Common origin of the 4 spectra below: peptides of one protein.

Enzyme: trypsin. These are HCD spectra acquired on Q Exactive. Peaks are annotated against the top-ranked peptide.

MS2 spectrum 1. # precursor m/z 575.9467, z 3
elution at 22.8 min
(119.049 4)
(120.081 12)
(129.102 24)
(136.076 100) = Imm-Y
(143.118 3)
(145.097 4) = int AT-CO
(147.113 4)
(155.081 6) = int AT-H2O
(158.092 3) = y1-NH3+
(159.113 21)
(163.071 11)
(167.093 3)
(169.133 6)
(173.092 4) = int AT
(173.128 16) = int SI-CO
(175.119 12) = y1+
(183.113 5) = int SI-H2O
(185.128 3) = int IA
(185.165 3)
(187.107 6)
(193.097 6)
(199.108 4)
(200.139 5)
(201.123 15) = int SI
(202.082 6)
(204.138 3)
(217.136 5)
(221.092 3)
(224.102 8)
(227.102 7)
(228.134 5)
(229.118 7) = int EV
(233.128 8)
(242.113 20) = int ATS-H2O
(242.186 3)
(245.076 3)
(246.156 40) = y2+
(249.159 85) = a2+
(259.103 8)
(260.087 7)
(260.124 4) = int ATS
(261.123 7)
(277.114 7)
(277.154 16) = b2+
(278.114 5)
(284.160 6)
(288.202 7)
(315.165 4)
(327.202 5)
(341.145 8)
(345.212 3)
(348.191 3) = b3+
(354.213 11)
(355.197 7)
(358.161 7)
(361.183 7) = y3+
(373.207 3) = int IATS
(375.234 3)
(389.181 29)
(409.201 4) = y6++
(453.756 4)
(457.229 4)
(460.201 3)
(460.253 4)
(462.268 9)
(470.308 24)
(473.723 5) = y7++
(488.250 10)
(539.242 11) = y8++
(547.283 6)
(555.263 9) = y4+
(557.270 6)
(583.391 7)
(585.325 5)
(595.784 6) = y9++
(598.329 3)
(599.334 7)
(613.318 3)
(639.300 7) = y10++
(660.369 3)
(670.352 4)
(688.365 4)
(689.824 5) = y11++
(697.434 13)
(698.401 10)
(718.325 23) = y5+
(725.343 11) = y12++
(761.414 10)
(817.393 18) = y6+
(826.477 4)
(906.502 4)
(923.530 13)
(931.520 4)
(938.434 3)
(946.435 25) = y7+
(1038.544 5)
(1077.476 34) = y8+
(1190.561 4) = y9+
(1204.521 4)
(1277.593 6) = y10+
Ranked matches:
1) YIATSIMEVYH[Carbamidomethyl]DAR, probable

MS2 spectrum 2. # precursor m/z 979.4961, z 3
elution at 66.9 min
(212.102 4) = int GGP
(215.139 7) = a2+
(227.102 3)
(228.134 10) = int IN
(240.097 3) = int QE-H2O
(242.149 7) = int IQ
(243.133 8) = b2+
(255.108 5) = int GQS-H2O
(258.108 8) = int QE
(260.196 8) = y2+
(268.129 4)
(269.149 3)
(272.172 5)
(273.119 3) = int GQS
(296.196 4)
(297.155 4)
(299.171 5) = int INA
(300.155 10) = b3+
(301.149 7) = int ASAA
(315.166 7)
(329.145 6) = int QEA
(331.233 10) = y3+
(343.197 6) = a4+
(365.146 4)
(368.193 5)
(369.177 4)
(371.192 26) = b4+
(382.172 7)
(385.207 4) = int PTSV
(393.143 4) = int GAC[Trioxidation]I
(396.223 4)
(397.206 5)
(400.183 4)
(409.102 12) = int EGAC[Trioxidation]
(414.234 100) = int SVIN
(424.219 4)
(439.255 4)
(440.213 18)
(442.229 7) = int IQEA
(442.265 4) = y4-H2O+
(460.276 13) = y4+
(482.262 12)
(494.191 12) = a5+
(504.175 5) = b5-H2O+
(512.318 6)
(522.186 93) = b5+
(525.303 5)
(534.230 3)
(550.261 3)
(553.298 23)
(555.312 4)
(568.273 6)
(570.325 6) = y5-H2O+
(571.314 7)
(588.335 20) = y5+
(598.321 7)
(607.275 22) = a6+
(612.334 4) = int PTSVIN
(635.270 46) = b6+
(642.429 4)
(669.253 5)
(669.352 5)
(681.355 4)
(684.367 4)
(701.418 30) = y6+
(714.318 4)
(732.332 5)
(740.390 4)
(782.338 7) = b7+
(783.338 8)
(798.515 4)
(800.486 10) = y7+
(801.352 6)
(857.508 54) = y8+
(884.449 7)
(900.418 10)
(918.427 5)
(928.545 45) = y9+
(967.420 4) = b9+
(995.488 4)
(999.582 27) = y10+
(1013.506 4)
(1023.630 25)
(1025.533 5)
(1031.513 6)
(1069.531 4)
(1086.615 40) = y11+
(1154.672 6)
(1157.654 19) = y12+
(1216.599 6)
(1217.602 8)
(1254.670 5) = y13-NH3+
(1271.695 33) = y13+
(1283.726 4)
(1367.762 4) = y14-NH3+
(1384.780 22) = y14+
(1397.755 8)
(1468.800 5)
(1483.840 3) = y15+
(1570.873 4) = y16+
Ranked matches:
1) LEGAC[Trioxidation]IFGQSGGPTSVINASAAGVIQEALK, probable

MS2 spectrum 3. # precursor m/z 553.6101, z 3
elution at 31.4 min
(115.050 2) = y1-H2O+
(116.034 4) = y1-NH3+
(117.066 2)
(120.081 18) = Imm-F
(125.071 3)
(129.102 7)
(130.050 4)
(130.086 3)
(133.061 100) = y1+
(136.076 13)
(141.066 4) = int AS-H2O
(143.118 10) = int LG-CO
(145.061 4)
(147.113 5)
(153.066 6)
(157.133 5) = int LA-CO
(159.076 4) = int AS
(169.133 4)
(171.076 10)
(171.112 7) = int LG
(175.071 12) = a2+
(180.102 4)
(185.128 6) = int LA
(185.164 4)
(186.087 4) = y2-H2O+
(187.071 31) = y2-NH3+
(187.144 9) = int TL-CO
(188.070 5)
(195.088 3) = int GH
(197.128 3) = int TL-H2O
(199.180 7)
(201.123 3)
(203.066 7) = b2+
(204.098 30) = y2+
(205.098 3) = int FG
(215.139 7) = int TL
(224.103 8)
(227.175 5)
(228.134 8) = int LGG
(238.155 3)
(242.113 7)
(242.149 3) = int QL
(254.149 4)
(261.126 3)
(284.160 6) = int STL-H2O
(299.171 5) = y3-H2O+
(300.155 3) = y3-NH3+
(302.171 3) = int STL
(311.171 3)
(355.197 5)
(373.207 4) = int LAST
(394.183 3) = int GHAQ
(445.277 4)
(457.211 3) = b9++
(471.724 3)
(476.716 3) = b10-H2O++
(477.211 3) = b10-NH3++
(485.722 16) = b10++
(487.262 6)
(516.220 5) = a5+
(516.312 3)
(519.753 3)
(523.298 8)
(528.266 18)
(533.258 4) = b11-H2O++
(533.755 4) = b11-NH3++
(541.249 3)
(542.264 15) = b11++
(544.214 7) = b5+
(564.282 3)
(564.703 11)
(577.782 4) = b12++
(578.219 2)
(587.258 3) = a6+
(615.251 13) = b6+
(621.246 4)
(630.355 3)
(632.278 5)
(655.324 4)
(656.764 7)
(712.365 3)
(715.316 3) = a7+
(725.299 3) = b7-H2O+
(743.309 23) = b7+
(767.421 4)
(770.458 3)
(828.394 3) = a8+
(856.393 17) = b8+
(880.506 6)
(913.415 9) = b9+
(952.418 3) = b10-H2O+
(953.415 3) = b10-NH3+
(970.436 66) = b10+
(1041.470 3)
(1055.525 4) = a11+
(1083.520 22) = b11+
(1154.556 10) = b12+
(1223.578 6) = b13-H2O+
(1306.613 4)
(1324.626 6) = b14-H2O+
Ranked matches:
1) DSFGHAQLGGLASTLAN, secure

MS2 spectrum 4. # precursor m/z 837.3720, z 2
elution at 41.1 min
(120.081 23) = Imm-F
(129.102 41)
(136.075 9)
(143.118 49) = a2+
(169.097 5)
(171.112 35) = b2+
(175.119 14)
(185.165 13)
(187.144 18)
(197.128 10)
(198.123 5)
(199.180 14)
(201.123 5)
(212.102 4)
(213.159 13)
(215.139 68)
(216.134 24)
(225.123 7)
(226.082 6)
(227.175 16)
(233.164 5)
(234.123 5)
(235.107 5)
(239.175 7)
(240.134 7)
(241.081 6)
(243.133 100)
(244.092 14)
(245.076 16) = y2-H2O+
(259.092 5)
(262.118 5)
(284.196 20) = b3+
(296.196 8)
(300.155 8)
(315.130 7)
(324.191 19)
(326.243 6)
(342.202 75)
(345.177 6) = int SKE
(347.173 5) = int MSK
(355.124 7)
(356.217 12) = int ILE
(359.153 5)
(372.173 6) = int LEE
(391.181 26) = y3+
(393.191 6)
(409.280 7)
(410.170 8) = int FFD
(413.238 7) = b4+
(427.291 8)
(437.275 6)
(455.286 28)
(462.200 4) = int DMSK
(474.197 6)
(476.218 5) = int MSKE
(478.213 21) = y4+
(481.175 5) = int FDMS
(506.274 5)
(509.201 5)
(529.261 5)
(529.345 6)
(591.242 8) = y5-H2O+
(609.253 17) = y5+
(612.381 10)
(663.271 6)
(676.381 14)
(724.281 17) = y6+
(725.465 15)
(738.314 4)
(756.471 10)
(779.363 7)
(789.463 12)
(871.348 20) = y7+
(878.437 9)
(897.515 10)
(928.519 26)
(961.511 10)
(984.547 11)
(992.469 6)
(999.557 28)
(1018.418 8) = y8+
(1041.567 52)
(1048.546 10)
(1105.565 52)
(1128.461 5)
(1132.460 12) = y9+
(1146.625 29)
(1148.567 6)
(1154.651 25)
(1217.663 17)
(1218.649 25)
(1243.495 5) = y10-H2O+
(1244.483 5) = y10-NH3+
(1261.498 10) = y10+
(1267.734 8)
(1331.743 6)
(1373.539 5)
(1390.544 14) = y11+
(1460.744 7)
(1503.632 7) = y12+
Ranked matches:
1) GILEENFFDMSKED, secure

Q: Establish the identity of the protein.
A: Pyrophosphate--fructose 6-phosphate 1-phosphotransferase (pfp, A3DCA6, Acetivibrio thermocellus).

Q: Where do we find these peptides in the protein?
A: LEGACIFGQSGGPTSVINASAAGVIQEALK (4-33), GILEENFFDMSKED (49-62), YIATSIMEVYHDAR (163-176), DSFGHAQLGGLASTLAN (267-283).

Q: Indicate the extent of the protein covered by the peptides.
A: Out of 415 residues, 75; that is 18%.